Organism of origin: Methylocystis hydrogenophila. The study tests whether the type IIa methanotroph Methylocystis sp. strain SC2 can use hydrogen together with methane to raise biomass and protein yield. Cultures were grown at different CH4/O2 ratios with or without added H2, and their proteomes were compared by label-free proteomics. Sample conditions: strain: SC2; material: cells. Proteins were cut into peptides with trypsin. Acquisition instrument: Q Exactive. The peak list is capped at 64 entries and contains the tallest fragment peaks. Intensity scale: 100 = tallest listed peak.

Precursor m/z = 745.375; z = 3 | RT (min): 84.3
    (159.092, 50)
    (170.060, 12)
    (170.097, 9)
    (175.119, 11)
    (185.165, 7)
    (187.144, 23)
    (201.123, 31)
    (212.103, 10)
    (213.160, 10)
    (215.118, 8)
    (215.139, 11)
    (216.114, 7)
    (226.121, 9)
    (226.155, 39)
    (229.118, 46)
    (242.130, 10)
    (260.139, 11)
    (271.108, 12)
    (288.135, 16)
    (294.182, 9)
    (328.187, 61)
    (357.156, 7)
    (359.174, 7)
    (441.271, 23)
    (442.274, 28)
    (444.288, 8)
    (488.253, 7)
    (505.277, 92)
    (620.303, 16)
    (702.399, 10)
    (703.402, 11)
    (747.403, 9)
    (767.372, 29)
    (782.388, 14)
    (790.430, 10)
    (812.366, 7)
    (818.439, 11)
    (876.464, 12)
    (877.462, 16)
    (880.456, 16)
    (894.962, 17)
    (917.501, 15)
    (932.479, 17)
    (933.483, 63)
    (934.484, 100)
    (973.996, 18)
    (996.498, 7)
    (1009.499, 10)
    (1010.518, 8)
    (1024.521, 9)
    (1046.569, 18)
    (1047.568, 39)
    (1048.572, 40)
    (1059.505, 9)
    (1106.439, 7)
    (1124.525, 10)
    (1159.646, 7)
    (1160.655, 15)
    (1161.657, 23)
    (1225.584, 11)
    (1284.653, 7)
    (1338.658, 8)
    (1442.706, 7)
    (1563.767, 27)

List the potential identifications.
* WTSAPKPQLTDELFDPNFK	99%

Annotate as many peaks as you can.
159.092 imm W | 260.139 a2 | 288.135 b2 | 294.182 y2 | 357.156 b3-H2O | 359.174 int. PNF | 488.253 y4-NH3 | 505.277 y4 | 620.303 y5 | 767.372 y6 | 782.388 y13²⁺ | 880.456 y7 | 894.962 y15²⁺ | 973.996 y17²⁺ | 1009.499 y8 | 1024.521 y18²⁺ | 1124.525 y9 | 1225.584 y10 | 1338.658 y11 | 1563.767 y13

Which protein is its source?
Amidinotransferase (LMG27198_11820, A0A9W6GST2, Methylocystis echinoides), residues 161 to 179; the same sequence is also encoded elsewhere (other genes: 2).

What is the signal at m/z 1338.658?
Ion: y11. m/z: 1338.658. Corresponds to the last 11 residues (LTDELFDPNFK), charge 1+.

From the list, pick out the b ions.
b2.